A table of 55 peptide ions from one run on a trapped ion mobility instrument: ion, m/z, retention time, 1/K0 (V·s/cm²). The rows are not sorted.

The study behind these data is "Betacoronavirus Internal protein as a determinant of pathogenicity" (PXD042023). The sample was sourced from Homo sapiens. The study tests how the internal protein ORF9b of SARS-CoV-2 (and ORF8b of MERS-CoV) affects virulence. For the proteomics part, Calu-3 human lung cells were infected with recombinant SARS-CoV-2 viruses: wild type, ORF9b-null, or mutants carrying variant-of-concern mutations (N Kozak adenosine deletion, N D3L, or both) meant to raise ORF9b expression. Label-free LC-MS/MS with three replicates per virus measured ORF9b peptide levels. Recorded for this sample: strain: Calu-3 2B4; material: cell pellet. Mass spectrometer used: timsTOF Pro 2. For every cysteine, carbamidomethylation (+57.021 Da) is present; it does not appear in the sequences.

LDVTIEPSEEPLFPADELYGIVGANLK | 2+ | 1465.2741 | 56.0 min | 1.433
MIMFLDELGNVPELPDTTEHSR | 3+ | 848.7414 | 50.9 min | 1.046
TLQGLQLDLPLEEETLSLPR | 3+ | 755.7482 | 52.6 min | 1.011
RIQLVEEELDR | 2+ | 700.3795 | 28.9 min | 1.001
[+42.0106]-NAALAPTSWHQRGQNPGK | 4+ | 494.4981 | 26.4 min | 0.822
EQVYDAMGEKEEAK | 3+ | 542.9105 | 18.2 min | 0.867
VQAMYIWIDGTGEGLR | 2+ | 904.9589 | 46.7 min | 1.138
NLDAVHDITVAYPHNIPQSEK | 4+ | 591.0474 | 35.1 min | 0.884
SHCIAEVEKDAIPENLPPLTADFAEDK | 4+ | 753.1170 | 42.9 min | 1.034
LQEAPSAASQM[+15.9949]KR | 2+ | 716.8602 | 24.4 min | 0.980
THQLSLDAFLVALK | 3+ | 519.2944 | 48.3 min | 0.835
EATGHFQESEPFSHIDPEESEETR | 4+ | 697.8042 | 31.0 min | 0.946
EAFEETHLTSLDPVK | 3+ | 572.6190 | 35.9 min | 0.881
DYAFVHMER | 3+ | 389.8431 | 28.6 min | 0.758
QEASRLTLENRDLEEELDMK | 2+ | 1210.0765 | 43.9 min | 1.323
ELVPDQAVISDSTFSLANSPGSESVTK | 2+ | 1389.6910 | 45.8 min | 1.441
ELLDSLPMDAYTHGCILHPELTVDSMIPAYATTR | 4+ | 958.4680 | 51.7 min | 1.174
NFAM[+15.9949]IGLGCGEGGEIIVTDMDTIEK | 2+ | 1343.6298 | 49.7 min | 1.392
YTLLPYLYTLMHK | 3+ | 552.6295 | 50.0 min | 0.873
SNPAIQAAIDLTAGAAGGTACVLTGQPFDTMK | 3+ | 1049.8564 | 54.2 min | 1.275
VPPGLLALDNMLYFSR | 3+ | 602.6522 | 54.2 min | 0.865
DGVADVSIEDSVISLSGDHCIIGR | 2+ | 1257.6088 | 47.6 min | 1.376
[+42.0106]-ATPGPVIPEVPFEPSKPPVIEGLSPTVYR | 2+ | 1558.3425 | 52.4 min | 1.480
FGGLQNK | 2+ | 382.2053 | 21.7 min | 0.770
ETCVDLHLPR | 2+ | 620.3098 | 28.1 min | 0.953
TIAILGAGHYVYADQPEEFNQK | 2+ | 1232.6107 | 39.8 min | 1.397
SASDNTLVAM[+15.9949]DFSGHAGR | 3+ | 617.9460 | 25.6 min | 0.879
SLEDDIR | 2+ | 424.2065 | 21.1 min | 0.787
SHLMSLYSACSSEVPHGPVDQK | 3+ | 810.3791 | 30.6 min | 1.020
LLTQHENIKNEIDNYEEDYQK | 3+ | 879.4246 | 31.7 min | 1.016
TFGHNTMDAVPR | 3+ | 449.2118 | 20.2 min | 0.795
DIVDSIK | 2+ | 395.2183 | 26.3 min | 0.762
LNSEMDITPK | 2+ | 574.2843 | 24.5 min | 0.891
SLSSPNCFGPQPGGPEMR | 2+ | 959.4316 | 31.8 min | 1.109
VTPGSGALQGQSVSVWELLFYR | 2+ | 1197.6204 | 54.6 min | 1.296
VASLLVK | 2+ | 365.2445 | 22.0 min | 0.727
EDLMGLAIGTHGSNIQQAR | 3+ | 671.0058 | 37.1 min | 0.969
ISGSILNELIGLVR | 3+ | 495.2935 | 55.2 min | 0.778
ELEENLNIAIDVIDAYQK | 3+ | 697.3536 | 51.9 min | 0.967
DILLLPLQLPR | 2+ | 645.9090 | 53.6 min | 0.987
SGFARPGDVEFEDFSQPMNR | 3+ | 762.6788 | 38.7 min | 0.918
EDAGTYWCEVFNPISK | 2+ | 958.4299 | 47.7 min | 1.148
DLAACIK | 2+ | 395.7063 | 22.0 min | 0.756
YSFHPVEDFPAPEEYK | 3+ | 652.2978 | 38.0 min | 0.897
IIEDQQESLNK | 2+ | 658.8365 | 18.1 min | 0.919
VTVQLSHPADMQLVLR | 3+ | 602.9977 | 39.1 min | 0.900
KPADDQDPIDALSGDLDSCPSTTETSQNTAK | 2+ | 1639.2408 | 39.1 min | 1.480
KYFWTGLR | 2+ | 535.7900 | 30.6 min | 0.884
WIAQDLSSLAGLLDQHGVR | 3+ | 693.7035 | 51.4 min | 1.005
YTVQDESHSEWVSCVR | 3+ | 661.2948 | 28.6 min | 0.849
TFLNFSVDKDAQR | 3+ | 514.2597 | 33.5 min | 0.818
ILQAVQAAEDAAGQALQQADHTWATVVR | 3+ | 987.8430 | 54.8 min | 1.192
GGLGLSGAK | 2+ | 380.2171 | 15.0 min | 0.748
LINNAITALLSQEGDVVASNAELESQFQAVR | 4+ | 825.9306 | 55.6 min | 1.058
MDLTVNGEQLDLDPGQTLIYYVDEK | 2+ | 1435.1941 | 52.9 min | 1.455